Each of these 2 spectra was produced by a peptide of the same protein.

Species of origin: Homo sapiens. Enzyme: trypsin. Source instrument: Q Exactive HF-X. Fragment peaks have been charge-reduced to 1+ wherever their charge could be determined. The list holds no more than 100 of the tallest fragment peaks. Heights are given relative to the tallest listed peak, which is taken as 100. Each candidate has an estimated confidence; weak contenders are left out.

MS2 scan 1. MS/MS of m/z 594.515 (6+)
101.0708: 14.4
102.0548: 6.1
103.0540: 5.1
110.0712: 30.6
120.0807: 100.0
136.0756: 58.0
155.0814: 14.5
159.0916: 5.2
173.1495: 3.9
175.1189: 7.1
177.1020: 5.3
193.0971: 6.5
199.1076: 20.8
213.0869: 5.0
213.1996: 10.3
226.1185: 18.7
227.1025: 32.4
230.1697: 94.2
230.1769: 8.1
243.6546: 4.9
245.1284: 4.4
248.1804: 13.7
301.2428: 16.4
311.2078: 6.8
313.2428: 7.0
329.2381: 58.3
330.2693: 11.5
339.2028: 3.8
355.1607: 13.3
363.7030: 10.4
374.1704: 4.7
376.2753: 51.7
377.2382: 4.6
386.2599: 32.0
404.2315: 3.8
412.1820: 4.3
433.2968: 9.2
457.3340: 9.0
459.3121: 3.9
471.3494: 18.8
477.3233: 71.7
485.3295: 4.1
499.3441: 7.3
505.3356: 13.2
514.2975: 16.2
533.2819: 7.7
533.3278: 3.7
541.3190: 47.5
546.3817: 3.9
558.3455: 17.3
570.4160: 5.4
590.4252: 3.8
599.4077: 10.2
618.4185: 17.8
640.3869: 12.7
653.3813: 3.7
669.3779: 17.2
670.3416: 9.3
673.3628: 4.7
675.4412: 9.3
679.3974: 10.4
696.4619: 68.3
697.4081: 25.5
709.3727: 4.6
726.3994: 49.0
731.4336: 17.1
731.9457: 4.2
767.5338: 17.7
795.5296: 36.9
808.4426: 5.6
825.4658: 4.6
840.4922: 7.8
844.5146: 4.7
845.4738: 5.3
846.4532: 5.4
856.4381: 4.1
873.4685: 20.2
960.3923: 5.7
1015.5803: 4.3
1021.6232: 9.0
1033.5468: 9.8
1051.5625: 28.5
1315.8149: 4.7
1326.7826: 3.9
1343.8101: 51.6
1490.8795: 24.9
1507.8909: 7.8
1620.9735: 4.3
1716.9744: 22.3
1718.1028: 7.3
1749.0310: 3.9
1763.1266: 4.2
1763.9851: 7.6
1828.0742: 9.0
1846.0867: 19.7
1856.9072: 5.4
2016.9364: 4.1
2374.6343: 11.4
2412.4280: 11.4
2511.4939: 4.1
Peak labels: 376.2753 y1; 477.3233 y2; 640.3869 y3; 697.4081 y4; 825.4658 y5; 1051.5625 y7; 1507.8909 y9; 1620.9735 y10; 1749.0310 y12; 1846.0867 y13; 329.2381 b1; 541.3190 b3; 669.3779 b4; 726.3994 b5; 873.4685 b6; 1343.8101 b8; 1490.8795 b9; 1716.9744 b11; 2412.4280 b16; 2511.4939 b17; 459.3121 y2-H2O; 679.3974 y4-H2O; 808.4426 y5-NH3; 404.2315 y5-H2O^2; 1033.5468 y7-H2O; 1828.0742 y13-H2O; 709.3727 b5-NH3; 856.4381 b6-NH3; 1326.7826 b8-NH3; 301.2428 a1; 845.4738 a6; 1315.8149 a8; 155.0814 PG internal; 199.1076 PE-CO internal; 213.0869 PD internal; 226.1185 PGA internal; 227.1025 PE internal; 245.1284 FP internal; 339.2028 PGAI internal; 355.1607 PEQ internal; 374.1704 FPE internal; 412.1820 PEQG internal; 457.3340 K[TMT6plex]V internal; 471.3494 IK[TMT6plex] internal; 505.3356 K[TMT6plex]F internal; 570.4160 IK[TMT6plex]V internal; 599.4077 GAIK[TMT6plex] internal; 618.4185 FIK[TMT6plex] internal; 675.4412 GFIK[TMT6plex] internal; 696.4619 PGAIK[TMT6plex] internal; 731.4336 K[TMT6plex]FPE internal; 795.5296 PGAIK[TMT6plex]V internal; 101.0708 imm(Q); 102.0548 imm(E); 120.0807 imm(F); 136.0756 imm(Y); 230.1697 whole tag
Rank 1: [TMT6plex]-VPDQGFIK[TMT6plex]FPEPGAIK[TMT6plex]VPEQGYTK[TMT6plex]
Estimated probability: 0.99

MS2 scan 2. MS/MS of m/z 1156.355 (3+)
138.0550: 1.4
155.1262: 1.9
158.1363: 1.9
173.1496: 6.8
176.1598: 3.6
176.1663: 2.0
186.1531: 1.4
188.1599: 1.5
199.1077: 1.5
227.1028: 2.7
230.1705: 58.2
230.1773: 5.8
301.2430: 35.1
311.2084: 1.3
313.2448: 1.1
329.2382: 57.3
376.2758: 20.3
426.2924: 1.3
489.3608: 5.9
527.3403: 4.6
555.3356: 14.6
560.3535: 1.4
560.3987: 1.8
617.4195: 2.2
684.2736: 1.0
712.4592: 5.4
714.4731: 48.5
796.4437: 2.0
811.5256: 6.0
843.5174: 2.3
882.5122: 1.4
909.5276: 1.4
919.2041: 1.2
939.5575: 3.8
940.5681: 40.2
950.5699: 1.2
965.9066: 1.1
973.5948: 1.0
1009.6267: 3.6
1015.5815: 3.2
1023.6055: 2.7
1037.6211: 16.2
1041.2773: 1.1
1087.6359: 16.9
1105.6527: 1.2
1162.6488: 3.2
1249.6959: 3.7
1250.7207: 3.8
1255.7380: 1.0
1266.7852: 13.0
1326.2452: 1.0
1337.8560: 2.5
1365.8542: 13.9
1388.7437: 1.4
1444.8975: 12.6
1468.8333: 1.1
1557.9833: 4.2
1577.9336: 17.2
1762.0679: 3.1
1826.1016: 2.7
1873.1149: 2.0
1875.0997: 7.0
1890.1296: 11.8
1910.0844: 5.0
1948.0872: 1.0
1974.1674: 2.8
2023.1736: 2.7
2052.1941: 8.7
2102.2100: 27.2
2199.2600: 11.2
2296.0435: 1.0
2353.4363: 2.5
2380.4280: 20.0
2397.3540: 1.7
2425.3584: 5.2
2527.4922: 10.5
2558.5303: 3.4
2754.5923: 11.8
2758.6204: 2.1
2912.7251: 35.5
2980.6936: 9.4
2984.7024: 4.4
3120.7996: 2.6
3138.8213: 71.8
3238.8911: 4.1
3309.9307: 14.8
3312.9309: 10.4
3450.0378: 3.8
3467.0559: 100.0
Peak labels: 376.2758 y1; 489.3608 y2; 560.3987 y3; 617.4195 y4; 714.4731 y5; 843.5174 y6; 940.5681 y7; 1087.6359 y8; 1444.8975 y9; 1557.9833 y10; 1762.0679 y12; 1890.1296 y13; 2102.2100 y15; 2558.5303 y17; 2912.7251 y21; 3138.8213 y23; 329.2382 b1; 426.2924 b2; 555.3356 b3; 796.4437 b6; 909.5276 b7; 1266.7852 b8; 1365.8542 b9; 1577.9336 b11; 1910.0844 b14; 2023.1736 b15; 2380.4280 b16; 2527.4922 b17; 1873.1149 y13-NH3; 3120.7996 y23-H2O; 1255.7380 b17-NH3^2; 301.2430 a1; 527.3403 a3; 1337.8560 a9; 3467.0559 precursor; 199.1077 PE-CO internal; 227.1028 PE internal; 712.4592 PGSIK[TMT6plex] internal; 811.5256 PGSIK[TMT6plex]V internal; 230.1705 whole tag
Rank 1: [TMT6plex]-VPEPGSIK[TMT6plex]VPDQGFIK[TMT6plex]FPEPGAIK[TMT6plex]
Estimated probability: 0.99

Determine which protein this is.
Small proline-rich protein 3 (SPRR3, Q9UBC9).

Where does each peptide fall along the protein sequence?
VPEPGSIKVPDQGFIKFPEPGAIK (109-132), VPDQGFIKFPEPGAIKVPEQGYTK (117-140).

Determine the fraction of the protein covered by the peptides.
32 out of 169 residues (19%).